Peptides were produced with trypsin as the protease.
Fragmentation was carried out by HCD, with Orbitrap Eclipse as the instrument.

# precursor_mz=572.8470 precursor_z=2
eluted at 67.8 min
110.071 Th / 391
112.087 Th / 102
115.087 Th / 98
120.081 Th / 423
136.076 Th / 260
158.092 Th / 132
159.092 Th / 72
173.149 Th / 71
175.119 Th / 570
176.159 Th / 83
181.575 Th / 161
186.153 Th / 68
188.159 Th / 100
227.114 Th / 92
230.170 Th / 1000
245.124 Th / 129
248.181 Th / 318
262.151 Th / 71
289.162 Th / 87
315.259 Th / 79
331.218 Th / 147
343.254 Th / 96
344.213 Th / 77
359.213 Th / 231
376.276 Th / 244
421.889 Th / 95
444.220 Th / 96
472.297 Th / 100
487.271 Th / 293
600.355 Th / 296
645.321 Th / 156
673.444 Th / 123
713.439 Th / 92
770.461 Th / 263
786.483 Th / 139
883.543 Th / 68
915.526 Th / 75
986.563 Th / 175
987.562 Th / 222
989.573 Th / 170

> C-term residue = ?
R = arginine.

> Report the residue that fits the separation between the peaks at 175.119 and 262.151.
They sit 87.032 apart, and that matches serine (S) (residue mass 87.032).

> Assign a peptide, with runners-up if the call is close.
[TMT6plex]-EQIIGLSR [confident, 99%]

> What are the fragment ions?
{"whole tag": 230.170, "y1": 175.119, "b3": 600.355, "b2": 487.271, "b5": 770.461, "b1": 359.213, "a1": 331.218, "y7": 786.483, "y1-NH3": 158.092, "y2-NH3": 245.124, "immonium R-NH3": 112.087, "b4": 713.439, "y2": 262.151, "b6": 883.543}